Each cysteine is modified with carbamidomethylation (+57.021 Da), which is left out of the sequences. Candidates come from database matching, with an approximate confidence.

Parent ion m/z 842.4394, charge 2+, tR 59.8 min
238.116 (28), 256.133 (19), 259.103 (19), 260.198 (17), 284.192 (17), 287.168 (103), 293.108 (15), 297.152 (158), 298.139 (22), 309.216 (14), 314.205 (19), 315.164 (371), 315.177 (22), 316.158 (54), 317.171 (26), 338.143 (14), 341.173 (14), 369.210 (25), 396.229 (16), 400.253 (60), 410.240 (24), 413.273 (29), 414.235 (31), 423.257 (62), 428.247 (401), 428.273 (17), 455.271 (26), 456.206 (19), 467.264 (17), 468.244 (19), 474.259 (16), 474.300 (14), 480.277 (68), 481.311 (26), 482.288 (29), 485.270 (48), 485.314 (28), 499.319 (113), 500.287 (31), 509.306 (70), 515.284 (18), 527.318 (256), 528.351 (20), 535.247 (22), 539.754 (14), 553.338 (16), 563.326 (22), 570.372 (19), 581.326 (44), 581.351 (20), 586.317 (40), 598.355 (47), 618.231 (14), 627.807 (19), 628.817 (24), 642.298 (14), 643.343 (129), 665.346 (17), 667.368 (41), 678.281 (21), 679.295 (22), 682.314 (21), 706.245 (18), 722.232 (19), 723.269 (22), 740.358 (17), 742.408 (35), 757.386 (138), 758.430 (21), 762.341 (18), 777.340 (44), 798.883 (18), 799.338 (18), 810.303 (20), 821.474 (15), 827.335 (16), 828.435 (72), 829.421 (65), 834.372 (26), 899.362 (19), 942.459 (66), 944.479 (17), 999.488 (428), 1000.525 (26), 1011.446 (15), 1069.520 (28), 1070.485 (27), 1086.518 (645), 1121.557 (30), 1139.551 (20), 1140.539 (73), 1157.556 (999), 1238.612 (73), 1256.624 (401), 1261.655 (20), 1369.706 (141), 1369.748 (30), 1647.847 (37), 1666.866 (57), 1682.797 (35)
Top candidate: NSLLVASGNANYGYLK
Assignment confidence: confident
Close rivals: none in contention
PTMs: none
Chemical formula: C75H118N20O24
Calculated monoisotopic mass: 1682.8628 Da
Explained intensity: 75%
Cleavages seen: 11 of 15
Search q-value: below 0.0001
Neutral mass: 1682.864 Da
Order not shown by the fragments: N1-L3, N9-A10, L15-K16
Interpreted peaks: y2 at 260.198 | y3 at 423.257 | y4 at 480.277 | y5 at 643.343 | y6 at 757.386 | y8 at 942.459 | y9 at 999.488 | y10 at 1086.518 | y11 at 1157.556 | y12 at 1256.624 | y12^2+ at 628.817 | y13 at 1369.706 | b3 at 315.164 | b4 at 428.247 | b5 at 527.318 | b6 at 598.355 | b8 at 742.408 | y6-NH3 at 740.358 | y10-NH3^2+ at 535.247 | y11-H2O at 1139.551 | y11-NH3 at 1140.539 | y12-H2O at 1238.612 | b3-H2O at 297.152 | b3-NH3 at 298.139 | b4-H2O at 410.240 | b5-H2O at 509.306 | b6-NH3 at 581.326 | a3 at 287.168 | a4 at 400.253 | a5 at 499.319 | internal-SGN at 259.103 | internal-SLL at 314.205 | internal-SLLV at 413.273

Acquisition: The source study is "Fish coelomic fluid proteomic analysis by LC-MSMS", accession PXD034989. Proteins were proteolysed with trypsin. Tandem mass spectra were obtained on timsTOF Pro.